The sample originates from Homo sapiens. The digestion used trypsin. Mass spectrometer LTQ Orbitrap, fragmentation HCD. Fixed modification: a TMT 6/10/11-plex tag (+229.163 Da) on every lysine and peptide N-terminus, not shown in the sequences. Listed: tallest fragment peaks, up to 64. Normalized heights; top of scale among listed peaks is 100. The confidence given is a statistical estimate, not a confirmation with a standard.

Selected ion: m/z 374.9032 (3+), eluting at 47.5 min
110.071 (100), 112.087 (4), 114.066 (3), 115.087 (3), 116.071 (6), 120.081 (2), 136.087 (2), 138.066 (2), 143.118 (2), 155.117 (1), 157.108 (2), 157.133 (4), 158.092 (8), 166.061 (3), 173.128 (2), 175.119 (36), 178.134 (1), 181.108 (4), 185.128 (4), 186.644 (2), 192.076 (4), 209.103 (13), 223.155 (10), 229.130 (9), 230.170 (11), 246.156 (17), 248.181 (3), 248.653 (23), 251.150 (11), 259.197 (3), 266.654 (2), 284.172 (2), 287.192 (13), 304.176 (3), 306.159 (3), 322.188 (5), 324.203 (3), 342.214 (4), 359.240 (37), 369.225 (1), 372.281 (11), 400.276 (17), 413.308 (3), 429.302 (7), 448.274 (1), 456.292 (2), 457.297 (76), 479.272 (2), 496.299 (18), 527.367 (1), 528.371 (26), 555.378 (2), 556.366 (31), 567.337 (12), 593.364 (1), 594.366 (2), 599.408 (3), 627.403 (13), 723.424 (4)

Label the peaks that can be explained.
110.07 = immonium H, 457.30 = b3, 359.24 = y3, 175.12 = y1, 556.37 = b4, 528.37 = a4, 248.65 = y4(2+), 496.30 = y4, 246.16 = y2, 400.28 = b2, 287.19 = b1, 627.40 = b5, 209.10 = AH internal, 567.34 = y5, 230.17 = tag ion, 372.28 = a2, 251.15 = HL internal, 223.16 = HL-28 internal, 229.13 = y2-17, 158.09 = y1-17, 429.30 = a3, 322.19 = AHL internal, 342.21 = y3-17, 185.13 = LA internal, 157.13 = LA-28 internal, 112.09 = immonium R-17, 181.11 = AH-28 internal, 723.42 = y7, 599.41 = a5, 259.20 = a1, 479.27 = y4-17, 284.17 = y5(2+), 157.11 = y1-18, 369.23 = p-17(3+)

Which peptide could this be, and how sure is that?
{"GLGVAHLAR": 0.99}